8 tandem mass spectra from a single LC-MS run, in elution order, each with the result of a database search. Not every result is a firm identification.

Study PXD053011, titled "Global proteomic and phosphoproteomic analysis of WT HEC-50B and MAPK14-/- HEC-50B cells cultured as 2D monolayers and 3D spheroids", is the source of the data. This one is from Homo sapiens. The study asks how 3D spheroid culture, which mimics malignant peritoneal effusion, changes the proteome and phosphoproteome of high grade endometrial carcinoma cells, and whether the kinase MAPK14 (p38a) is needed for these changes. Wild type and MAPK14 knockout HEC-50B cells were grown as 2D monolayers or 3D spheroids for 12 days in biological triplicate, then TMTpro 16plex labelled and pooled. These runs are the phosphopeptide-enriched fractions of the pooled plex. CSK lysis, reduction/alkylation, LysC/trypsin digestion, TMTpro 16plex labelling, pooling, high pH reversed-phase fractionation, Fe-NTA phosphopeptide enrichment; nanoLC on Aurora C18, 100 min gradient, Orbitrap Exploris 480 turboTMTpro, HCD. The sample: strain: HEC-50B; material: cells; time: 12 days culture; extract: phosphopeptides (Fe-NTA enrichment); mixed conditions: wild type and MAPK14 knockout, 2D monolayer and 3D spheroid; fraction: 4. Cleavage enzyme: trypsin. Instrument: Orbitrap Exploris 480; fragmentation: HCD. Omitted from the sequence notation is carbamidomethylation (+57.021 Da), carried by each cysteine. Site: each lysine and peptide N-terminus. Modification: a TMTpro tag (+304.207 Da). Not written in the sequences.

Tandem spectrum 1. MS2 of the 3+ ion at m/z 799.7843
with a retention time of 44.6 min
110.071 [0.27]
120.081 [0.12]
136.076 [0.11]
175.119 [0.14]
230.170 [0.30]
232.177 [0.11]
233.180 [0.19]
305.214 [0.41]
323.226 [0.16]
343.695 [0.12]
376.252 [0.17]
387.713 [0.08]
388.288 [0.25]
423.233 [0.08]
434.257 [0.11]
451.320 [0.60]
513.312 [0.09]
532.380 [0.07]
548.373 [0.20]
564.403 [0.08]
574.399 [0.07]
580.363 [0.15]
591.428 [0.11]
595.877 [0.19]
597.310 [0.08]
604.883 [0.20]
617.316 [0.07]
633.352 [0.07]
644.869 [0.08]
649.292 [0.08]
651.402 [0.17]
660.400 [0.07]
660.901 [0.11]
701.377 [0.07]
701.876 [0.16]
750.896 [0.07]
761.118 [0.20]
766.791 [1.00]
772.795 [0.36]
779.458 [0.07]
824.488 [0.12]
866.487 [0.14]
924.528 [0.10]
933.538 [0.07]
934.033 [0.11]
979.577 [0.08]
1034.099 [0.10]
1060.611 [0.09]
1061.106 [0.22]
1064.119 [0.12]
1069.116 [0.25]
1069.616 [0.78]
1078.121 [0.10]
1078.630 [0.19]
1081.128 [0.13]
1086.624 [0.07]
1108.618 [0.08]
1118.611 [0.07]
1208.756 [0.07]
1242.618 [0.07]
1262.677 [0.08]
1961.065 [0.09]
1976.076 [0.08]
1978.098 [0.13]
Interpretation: LRS(+79.97)KDELSQAEK at M+1
How sure: very strong, 99%
Interpreted peaks: y1 = 451.320 | y2 = 580.363 | y3 = 651.402 | y4 = 779.458 | y5 = 866.487 | y6 = 979.577 | y7 = 1108.618 | b2 = 574.399 | b5^2 = 644.869 | b5-H3PO4^2 = 595.877 | b6-H3PO4^2 = 660.400 | b9-H3PO4^2 = 824.488 | b11-H3PO4^2 = 924.528 | precursor-H3PO4^3 = 766.791 | cleaved tag = 305.214 | b6-H3PO4^2 iso1 = 660.901

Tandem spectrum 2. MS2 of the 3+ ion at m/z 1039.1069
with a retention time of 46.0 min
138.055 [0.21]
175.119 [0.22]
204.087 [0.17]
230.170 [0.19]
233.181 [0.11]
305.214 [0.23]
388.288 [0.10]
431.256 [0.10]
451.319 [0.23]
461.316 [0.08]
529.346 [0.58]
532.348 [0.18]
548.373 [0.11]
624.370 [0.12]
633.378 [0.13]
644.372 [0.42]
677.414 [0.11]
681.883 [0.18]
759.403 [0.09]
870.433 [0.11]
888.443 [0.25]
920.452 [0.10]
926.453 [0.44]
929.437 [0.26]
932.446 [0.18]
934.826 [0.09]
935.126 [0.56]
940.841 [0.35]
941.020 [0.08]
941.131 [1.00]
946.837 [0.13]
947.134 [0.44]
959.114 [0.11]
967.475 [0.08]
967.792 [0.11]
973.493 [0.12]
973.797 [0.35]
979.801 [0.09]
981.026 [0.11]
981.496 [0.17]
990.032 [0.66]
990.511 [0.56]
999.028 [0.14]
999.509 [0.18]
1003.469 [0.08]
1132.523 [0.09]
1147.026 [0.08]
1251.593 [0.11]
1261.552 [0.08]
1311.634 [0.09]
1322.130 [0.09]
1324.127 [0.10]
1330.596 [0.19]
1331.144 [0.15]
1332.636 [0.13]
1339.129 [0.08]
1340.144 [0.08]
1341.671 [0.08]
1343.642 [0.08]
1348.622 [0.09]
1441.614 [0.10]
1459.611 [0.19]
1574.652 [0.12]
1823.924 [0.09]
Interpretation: RKTS(+79.97)S(+79.97)DDES(+79.97)EEDEDDLLQR
How sure: moderate, 80%
Lower-ranked matches: RKT(+79.97)SS(+79.97)DDES(+79.97)EEDEDDLLQR, very weak, 15%
Interpreted peaks for the leading candidate: y1 = 175.119 | y4 = 529.346 | y5 = 644.372 | y6 = 759.403 | y7 = 888.443 | y8 = 1003.469 | y9 = 1132.523 | y10 = 1261.552 | b1 = 461.316 | y7-H2O = 870.433 | y12-H3PO4 = 1459.611 | y13-H3PO4 = 1574.652 | b4-H3PO4^2 = 532.348 | b5-NH3 = 1311.634 | cleaved tag = 305.214

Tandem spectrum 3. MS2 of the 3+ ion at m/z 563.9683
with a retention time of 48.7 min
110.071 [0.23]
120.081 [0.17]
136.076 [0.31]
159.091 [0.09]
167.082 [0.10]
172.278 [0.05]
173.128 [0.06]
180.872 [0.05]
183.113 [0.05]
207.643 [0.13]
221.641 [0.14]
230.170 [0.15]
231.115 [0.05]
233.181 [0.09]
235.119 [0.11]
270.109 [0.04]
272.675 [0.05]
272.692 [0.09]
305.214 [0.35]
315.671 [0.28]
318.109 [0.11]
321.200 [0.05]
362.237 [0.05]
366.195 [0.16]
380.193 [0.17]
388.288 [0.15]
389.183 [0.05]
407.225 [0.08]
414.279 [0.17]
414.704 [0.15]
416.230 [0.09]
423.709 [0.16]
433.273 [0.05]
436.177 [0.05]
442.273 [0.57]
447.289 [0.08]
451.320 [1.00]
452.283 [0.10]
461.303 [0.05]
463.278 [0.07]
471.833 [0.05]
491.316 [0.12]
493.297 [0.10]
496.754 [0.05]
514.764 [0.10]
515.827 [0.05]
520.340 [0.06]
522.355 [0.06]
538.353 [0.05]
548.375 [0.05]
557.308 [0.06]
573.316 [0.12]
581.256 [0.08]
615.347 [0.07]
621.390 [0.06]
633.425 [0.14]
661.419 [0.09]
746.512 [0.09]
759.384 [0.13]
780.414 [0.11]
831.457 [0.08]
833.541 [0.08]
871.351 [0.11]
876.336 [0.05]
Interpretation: HMGESLS(+79.97)LK
How sure: strong, 95%
Interpreted peaks: y1 = 451.320 | b1 = 442.273 | b1^2 = 221.641 | b2 = 573.316 | b3^2 = 315.671 | b4 = 759.384 | b4^2 = 380.193 | b5^2 = 423.709 | y3-H3PO4 = 633.425 | y4-H3PO4 = 746.512 | y5-H3PO4 = 833.541 | b5-H2O^2 = 414.704 | b7-H3PO4^2 = 514.764 | a1 = 414.279 | imm(H) = 110.071 | cleaved tag = 305.214

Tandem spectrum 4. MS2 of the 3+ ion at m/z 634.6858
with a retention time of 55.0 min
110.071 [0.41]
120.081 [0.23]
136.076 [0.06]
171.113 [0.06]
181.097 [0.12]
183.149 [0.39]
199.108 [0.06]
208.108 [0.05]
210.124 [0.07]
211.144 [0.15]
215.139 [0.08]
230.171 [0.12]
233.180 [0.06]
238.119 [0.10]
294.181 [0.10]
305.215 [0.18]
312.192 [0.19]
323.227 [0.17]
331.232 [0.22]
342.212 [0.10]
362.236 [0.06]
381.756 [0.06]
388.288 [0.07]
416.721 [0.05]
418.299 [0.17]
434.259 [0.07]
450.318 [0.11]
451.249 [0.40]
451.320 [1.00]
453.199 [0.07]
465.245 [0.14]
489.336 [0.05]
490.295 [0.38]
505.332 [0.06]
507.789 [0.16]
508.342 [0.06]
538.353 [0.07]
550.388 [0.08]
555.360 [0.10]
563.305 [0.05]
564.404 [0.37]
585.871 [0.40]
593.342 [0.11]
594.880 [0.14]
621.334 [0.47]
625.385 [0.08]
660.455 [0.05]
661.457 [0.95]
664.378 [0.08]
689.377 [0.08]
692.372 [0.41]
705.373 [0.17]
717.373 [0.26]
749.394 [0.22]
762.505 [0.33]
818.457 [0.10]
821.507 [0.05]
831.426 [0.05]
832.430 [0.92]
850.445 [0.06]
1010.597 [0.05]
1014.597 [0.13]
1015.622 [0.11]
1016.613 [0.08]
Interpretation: GQMAGT(+79.97)PITPLK
How sure: very strong, 99%
Interpreted peaks: y1 = 451.320 | y2 = 564.404 | y3 = 661.457 | y3^2 = 331.232 | y4 = 762.505 | y4^2 = 381.756 | b1 = 362.236 | b2 = 490.295 | b3 = 621.334 | b4 = 692.372 | b5 = 749.394 | b6-H3PO4 = 832.430 | a3 = 593.342 | a4 = 664.378 | TP-CO internal = 171.113 | TP-H2O internal = 181.097 | PI-CO internal = 183.149 | TP internal = 199.108 | PI internal = 211.144 | IT internal = 215.139 | PIT-H2O internal = 294.181 | PIT internal = 312.192 | cleaved tag = 305.215

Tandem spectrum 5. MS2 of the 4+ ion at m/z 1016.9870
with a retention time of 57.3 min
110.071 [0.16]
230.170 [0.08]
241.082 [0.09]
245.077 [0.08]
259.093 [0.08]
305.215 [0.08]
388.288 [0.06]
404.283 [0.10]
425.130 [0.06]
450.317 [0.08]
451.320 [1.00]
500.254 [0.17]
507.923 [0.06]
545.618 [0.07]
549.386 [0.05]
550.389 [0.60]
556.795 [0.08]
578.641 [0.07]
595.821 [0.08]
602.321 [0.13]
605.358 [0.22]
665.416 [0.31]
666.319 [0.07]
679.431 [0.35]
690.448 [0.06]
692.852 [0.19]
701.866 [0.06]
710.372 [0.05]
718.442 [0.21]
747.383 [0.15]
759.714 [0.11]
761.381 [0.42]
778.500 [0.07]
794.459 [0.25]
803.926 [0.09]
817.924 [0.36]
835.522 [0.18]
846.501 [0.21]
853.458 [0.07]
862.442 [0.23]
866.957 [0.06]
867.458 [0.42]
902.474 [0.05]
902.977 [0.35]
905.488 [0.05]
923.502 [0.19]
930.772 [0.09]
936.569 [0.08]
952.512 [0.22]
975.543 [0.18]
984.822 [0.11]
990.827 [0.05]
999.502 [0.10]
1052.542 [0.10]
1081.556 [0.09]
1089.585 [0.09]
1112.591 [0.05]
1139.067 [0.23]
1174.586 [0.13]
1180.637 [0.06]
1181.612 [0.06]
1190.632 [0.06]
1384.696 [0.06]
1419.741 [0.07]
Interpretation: VSNIQENTQTPTVQEES(+79.97)EEEEVDETGVEVK
How sure: weak, 55%
Lower-ranked matches: VSNIQENTQTPT(+79.97)VQEESEEEEVDETGVEVK, very weak, 35%
Interpreted peaks for the leading candidate: y1 = 451.320 | y2 = 550.389 | y3 = 679.431 | y4 = 778.500 | y5 = 835.522 | y6 = 936.569 | y8 = 1180.637 | b1 = 404.283 | b3 = 605.358 | b4 = 718.442 | b5 = 846.501 | b6 = 975.543 | b7 = 1089.585 | b8 = 1190.632 | b10 = 1419.741 | a4 = 690.448 | cleaved tag = 305.215

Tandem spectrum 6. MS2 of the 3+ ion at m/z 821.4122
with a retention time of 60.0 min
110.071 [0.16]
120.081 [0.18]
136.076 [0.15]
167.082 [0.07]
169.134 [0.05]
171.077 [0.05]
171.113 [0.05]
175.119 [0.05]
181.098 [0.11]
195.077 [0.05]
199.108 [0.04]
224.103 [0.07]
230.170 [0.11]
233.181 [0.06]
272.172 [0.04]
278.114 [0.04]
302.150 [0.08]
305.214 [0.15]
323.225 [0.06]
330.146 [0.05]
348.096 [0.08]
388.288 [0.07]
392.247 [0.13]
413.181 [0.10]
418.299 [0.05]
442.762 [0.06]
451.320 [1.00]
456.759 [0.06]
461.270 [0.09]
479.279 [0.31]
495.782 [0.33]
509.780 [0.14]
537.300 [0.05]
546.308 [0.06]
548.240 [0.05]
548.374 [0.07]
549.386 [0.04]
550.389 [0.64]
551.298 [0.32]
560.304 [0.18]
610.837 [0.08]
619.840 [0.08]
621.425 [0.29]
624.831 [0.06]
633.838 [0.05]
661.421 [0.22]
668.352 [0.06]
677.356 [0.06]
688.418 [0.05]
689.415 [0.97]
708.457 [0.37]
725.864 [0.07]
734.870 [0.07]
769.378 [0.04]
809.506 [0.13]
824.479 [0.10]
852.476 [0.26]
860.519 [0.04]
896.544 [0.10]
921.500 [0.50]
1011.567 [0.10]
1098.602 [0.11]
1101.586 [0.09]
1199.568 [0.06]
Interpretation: SSPLYS(+79.97)PTFSDSTSAVK
How sure: very strong, 99%
Interpreted peaks: y1 = 451.320 | y2 = 550.389 | y3 = 621.425 | y4 = 708.457 | y5 = 809.506 | y6 = 896.544 | y7 = 1011.567 | y8 = 1098.602 | b1 = 392.247 | b2 = 479.279 | b4 = 689.415 | b5 = 852.476 | b2-H2O = 461.270 | b6-H3PO4 = 921.500 | b8-H2O = 1199.568 | a4 = 661.421 | a5 = 824.479 | AV internal = 171.113 | PT-H2O internal = 181.098 | PT internal = 199.108 | PTFSD internal = 548.240 | imm(F) = 120.081 | imm(Y) = 136.076 | cleaved tag = 305.214

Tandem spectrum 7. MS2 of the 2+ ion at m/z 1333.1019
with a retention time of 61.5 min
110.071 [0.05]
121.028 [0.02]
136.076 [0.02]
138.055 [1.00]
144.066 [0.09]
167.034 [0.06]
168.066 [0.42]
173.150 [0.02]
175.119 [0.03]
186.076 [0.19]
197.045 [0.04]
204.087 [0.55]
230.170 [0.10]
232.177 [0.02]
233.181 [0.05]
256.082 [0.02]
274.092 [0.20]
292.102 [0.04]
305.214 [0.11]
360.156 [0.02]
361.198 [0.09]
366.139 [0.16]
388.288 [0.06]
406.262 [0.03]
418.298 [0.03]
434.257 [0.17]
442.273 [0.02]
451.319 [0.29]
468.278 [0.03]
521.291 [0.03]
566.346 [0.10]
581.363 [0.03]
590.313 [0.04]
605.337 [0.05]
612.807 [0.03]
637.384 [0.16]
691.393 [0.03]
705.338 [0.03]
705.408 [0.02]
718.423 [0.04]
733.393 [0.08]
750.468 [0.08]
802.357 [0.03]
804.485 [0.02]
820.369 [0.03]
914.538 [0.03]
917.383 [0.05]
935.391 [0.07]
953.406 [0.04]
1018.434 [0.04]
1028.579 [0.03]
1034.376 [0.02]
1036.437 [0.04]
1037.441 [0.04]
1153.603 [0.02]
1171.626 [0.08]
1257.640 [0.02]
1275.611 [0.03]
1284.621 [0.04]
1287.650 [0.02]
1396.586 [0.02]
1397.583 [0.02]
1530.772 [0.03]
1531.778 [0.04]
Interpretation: ESSDDDT(+79.97)PFDGSNYLADK at M+1
How sure: weak, 55%
Lower-ranked matches: ESS(+79.97)DDDTPFDGSNYLADK at M+1, weak, 40%
Interpreted peaks for the leading candidate: y1 = 451.319 | y2 = 566.346 | y3 = 637.384 | y4 = 750.468 | y8 = 1171.626 | y11 = 1530.772 | b1 = 434.257 | b2 = 521.291 | b6 = 953.406 | b3-H2O = 590.313 | b4-H2O = 705.338 | b5-H2O = 820.369 | b6-H2O = 935.391 | b7-H3PO4 = 1036.437 | a1 = 406.262 | PFD internal = 360.156 | imm(Y) = 136.076 | cleaved tag = 305.214 | b7-H3PO4 iso1 = 1037.441 | y11 iso1 = 1531.778

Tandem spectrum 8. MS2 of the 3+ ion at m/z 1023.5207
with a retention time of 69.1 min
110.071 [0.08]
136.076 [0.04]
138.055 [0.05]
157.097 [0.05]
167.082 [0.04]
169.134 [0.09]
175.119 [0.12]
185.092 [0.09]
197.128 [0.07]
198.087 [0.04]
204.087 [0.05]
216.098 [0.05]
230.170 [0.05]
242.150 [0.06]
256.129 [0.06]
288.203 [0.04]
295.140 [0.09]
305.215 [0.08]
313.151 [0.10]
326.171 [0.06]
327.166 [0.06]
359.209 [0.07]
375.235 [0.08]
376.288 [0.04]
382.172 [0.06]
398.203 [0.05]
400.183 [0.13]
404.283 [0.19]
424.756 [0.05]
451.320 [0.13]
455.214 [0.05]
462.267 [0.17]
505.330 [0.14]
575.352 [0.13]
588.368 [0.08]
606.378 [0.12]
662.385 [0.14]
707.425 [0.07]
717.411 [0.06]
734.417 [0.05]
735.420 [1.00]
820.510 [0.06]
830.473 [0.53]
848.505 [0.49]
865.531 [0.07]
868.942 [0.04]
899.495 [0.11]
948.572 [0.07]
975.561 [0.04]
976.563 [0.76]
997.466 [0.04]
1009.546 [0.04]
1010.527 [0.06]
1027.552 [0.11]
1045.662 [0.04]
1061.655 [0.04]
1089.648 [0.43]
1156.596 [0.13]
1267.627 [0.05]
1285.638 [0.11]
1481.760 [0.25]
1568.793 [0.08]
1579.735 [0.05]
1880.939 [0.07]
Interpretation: VTTEIQLPSQSPVEEQS(+79.97)PASLSSLR at M+1
How sure: very strong, 98%
Interpreted peaks: y1 = 175.119 | y2 = 288.203 | y3 = 375.235 | y4 = 462.267 | y5 = 575.352 | y6 = 662.385 | y8 = 830.473 | y9 = 997.466 | y14 = 1579.735 | b1 = 404.283 | b2 = 505.330 | b3 = 606.378 | b4 = 735.420 | b5 = 848.505 | b6 = 976.563 | b7 = 1089.648 | y9-H3PO4 = 899.495 | y10-H3PO4 = 1027.552 | y11-H3PO4 = 1156.596 | y12-H3PO4 = 1285.638 | y14-H3PO4 = 1481.760 | y15-H3PO4 = 1568.793 | y18-H3PO4 = 1880.939 | b3-H2O = 588.368 | b4-H2O = 717.411 | a1 = 376.288 | a4 = 707.425 | a5 = 820.510 | a6 = 948.572 | a7 = 1061.655 | PS-CO internal = 157.097 | PS-H2O internal = 167.082 | PV-CO internal = 169.134 | PS internal = 185.092 | PV internal = 197.128 | SQ-H2O internal = 198.087 | SQ internal = 216.098 | IQ internal = 242.150 | PAS internal = 256.129 | PSQ-H2O internal = 295.140 | PSQ internal = 313.151 | PVE internal = 326.171 | PSQS internal = 400.183 | PVEE internal = 455.214 | cleaved tag = 305.215